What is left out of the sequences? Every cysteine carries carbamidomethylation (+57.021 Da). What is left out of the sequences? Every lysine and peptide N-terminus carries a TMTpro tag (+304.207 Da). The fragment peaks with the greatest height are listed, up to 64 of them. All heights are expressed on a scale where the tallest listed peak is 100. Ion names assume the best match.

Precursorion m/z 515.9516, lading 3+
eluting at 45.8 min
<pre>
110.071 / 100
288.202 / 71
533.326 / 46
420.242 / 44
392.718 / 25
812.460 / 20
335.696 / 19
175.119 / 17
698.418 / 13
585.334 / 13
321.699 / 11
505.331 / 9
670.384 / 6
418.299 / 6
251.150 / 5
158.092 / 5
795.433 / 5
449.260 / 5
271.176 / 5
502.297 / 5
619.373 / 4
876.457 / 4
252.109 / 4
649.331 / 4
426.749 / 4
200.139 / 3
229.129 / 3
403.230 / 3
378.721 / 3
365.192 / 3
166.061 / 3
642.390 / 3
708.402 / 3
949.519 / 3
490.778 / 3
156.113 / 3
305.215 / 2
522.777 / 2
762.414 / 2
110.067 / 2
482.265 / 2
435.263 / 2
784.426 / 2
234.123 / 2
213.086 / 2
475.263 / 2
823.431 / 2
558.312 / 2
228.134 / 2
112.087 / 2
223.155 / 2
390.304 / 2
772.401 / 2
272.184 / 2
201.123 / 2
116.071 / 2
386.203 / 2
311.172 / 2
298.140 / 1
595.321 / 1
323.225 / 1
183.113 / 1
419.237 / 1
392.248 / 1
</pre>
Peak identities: 175.119 (y1), 288.202 (y2), 403.230 (y3), 502.297 (y4), 649.331 (y5), 762.414 (y6), 876.457 (y7), 420.242 (b1), 533.326 (b2), 670.384 (b3), 335.696 (b3 2+), 784.426 (b4), 392.718 (b4 2+), 449.260 (b5 2+), 522.777 (b6 2+), 158.092 (y1-NH3), 271.176 (y2-NH3), 386.203 (y3-NH3), 585.334 (y5-CH4SO), 698.418 (y6-CH4SO), 812.460 (y7-CH4SO), 949.519 (y8-CH4SO), 392.248 (a1), 505.331 (a2), 642.390 (a3), 200.139 (NL-CO internal), 223.155 (LH-CO internal), 228.134 (NL internal), 251.150 (LH internal), 252.109 (HN internal), 365.192 (LHN internal), 110.071 (immonium H), 112.087 (immonium R-NH3), 305.215 (cleaved tag)
Best match: DLHNLM[+15.9949]VDLR
Match confidence: 99%
Mods: oxidation on M6; Mass error: +1.6 ppm; Bonds covered: 9 of 9; Source protein: Mitochondrial potassium channel (CCDC51, Q96ER9); Residues: 261-270; Taxon: Homo sapiens; Residues whose order the peaks leave open: none

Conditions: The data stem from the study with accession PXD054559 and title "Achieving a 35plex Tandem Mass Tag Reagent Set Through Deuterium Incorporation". Biological source: Homo sapiens. Digestion: trypsin. Note that fragmentation was by HCD.